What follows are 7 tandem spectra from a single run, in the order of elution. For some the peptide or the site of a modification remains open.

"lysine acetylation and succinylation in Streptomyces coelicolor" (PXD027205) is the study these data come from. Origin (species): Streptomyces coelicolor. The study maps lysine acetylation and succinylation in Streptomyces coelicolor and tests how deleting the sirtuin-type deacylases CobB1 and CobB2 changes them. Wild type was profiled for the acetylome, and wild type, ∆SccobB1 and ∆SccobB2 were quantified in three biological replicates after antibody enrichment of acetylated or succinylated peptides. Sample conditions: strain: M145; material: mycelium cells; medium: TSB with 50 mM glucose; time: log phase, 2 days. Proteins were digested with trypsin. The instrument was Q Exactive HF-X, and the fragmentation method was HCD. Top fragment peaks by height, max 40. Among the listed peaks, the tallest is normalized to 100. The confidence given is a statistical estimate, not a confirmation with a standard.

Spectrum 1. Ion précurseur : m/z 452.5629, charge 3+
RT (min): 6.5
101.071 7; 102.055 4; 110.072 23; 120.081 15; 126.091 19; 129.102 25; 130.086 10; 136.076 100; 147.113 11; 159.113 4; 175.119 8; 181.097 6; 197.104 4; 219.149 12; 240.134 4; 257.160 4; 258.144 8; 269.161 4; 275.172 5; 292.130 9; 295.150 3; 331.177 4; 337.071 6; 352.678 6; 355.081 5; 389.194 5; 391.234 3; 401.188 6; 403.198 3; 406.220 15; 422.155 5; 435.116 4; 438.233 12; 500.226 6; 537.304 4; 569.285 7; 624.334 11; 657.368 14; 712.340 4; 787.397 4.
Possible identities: none found

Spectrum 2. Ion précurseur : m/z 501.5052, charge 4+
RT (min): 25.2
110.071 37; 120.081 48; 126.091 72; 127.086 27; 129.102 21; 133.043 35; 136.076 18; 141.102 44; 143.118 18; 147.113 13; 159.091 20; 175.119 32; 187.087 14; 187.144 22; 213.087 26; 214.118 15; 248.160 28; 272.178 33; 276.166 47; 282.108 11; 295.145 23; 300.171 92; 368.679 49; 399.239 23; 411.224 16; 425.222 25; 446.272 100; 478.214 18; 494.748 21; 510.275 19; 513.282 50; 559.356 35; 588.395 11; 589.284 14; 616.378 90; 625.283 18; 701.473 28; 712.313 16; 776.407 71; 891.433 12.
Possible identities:
* HSNLHFIIGK(ac)TSFDDTK selected as M+1, 0.99
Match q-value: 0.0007
What each peak is: 110.071 (imm H), 120.081 (imm F), 126.091 (imm K(ac)-NH3), 129.102 (y1-H2O), 143.118 (imm K(ac)), 147.113 (y1), 248.160 (y2), 295.145 (b5(2+)), 368.679 (b6(2+)), 425.222 (b7(2+)), 478.214 (y4), 510.275 (b9(2+)), 589.284 (b5), 625.283 (y5), 712.313 (y6)

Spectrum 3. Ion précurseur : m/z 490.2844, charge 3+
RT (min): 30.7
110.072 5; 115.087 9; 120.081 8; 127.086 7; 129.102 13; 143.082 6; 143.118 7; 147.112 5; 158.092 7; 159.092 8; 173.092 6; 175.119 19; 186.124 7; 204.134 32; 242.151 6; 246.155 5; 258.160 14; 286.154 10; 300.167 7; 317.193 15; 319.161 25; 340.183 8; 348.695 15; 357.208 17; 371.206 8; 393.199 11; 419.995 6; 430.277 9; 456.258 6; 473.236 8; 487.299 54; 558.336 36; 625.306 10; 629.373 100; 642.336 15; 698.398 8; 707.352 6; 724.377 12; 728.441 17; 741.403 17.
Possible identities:
* WVAK(carb)NVVAAGLAAR, 0.75
* (carb)-WVAKNVVAAGLAAR, 0.05
These differ only in where the modification sits.
What each peak is for the first candidate: 115.087 (AA-CO internal), 143.082 (AA internal), 158.092 (y1-NH3), 159.092 (imm W), 175.119 (y1), 242.151 (VAA internal), 246.155 (y2), 258.160 (a2), 286.154 (b2), 300.167 (y3-NH3), 317.193 (y3), 371.206 (b6(2+)), 430.277 (y4), 456.258 (b8(2+)), 487.299 (y5), 558.336 (y6), 625.306 (b5-NH3), 629.373 (y7), 642.336 (b5), 724.377 (b6-NH3), 728.441 (y8), 741.403 (b6)

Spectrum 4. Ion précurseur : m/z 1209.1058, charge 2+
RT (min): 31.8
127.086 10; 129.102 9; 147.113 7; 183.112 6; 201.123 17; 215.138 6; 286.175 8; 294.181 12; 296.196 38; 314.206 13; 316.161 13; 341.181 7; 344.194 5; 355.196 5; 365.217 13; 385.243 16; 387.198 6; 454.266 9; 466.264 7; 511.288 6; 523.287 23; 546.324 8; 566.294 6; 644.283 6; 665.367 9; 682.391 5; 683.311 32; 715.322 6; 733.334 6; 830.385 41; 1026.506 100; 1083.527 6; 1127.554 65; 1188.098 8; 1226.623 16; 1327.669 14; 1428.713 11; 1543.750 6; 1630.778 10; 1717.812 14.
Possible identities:
* VTIASGK(ac)SSDTTVTPVFC(cam)GTAFK selected as M+1, 0.99
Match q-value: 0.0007
What each peak is: 129.102 (y1-H2O), 147.113 (y1), 183.112 (b2-H2O), 201.123 (b2), 215.138 (TI internal), 286.175 (TIA internal), 294.181 (y2), 296.196 (b3-H2O), 314.206 (b3), 344.194 (PVF internal), 365.217 (y3), 385.243 (b4), 454.266 (b5-H2O), 466.264 (y4), 511.288 (b6-H2O), 523.287 (y5), 683.311 (y6), 830.385 (y7), 1026.506 (y9), 1127.554 (y10), 1226.623 (y11), 1327.669 (y12), 1428.713 (y13), 1543.750 (y14), 1630.778 (y15), 1717.812 (y16)

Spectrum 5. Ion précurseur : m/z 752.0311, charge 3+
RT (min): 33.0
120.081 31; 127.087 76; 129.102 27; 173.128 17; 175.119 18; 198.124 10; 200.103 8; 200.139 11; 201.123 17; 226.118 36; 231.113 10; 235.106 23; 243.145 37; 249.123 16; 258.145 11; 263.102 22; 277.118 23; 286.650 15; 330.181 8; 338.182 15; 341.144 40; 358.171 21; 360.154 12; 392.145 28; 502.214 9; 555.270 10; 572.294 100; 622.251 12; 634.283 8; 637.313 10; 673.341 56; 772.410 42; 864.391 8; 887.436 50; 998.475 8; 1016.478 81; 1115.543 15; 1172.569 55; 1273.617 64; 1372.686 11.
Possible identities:
* AK(carb)DFEFTVTGVEDVTPHYR, 0.75
* (carb)-AKDFEFTVTGVEDVTPHYR, 0.15
These differ only in where the modification sits.
What each peak is for the first candidate: 120.081 (imm F), 173.128 (TV-CO internal), 175.119 (y1), 201.123 (TV internal), 226.118 (b2-NH3), 231.113 (FT-H2O internal), 235.106 (DF-CO internal), 243.145 (b2), 249.123 (FT internal), 258.145 (VTG internal), 263.102 (DF internal), 277.118 (FE internal), 286.650 (y4(2+)), 338.182 (y2), 341.144 (b3-NH3), 358.171 (b3), 392.145 (DFE internal), 555.270 (y4-NH3), 572.294 (y4), 634.283 (b5), 637.313 (y11(2+)), 673.341 (y5), 772.410 (y6), 864.391 (b7-H2O), 887.436 (y7), 998.475 (y8-H2O), 1016.478 (y8), 1115.543 (y9), 1172.569 (y10), 1273.617 (y11), 1372.686 (y12)

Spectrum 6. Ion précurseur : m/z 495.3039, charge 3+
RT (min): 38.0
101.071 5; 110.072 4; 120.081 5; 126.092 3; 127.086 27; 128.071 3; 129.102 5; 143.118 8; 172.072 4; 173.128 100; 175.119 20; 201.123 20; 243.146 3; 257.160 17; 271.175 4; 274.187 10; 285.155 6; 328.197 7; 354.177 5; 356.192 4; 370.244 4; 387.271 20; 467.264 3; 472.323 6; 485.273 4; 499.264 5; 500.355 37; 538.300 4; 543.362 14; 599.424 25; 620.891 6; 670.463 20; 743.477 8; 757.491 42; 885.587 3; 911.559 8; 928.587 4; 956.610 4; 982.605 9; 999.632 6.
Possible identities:
* SLGGGIAK(ac)SAVLLVR selected as M+1, 0.99
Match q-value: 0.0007
What each peak is: 126.092 (imm K(ac)-NH3), 143.118 (imm K(ac)), 172.072 (GGG internal), 173.128 (a2), 175.119 (y1), 201.123 (b2), 257.160 (y2-NH3), 274.187 (y2), 285.155 (LGGG internal), 354.177 (b5-H2O), 370.244 (y3-NH3), 387.271 (y3), 467.264 (b6-H2O), 485.273 (b6), 500.355 (y4), 538.300 (b7-H2O), 599.424 (y5), 670.463 (y6), 757.491 (y7)

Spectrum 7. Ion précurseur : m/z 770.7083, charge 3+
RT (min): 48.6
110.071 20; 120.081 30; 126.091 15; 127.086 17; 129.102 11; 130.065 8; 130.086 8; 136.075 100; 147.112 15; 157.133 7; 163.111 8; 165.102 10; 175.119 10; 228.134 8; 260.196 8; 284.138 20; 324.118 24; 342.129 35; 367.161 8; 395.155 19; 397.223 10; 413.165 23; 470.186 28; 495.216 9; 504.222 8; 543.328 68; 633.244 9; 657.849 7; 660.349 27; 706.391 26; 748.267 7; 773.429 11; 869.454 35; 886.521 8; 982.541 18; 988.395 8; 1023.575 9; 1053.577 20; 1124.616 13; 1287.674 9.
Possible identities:
* QETAGYDSK(ac)YAALYYPWIK selected as M+1, 0.95
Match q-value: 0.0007
What each peak is: 126.091 (imm K(ac)-NH3), 129.102 (y1-H2O), 130.086 (y1-NH3), 136.075 (imm Y), 147.112 (y1), 260.196 (y2), 284.138 (PW internal), 342.129 (b3-NH3), 397.223 (PWI internal), 413.165 (b4-NH3), 470.186 (b5-NH3), 543.328 (y4), 633.244 (b6-NH3), 706.391 (y5), 869.454 (y6), 982.541 (y7), 1053.577 (y8), 1124.616 (y9), 1287.674 (y10)